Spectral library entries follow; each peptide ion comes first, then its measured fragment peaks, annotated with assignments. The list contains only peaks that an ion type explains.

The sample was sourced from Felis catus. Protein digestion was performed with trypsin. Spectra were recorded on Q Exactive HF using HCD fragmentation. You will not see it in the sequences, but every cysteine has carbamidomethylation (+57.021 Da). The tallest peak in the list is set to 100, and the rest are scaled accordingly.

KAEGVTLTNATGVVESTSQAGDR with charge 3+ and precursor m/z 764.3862
175.119 ... 36 "y1"
347.166 ... 16 "y3"
418.199 ... 21 "y4"
485.274 ... 20 "b5"
633.292 ... 44 "y6"
734.334 ... 38 "y7"
821.371 ... 100 "y8"
914.482 ... 12 "b9"
932.406 ... 13 "y9-H2O"
950.423 ... 93 "y9"
1049.482 ... 67 "y10"
1143.595 ... 40 "b12"
1242.677 ... 13 "b13"
Match confidence: firm

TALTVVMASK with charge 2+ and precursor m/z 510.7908
72.081 ... 26 "imm(V)"
74.061 ... 20 "a1"
84.081 ... 60 "imm(K-NH3)"
86.097 ... 100 "imm(L/I)"
129.102 ... 53 "y1-H2O"
130.086 ... 42 "y1-NH3"
145.097 ... 77 "a2"
147.112 ... 41 "y1"
173.092 ... 58 "b2"
234.144 ... 8 "y2"
300.190 ... 8 "TVV internal"
305.182 ... 12 "y3"
436.221 ... 12 "y4"
535.289 ... 25 "y5"
634.355 ... 21 "y6"
735.404 ... 10 "y7"
Match confidence: firm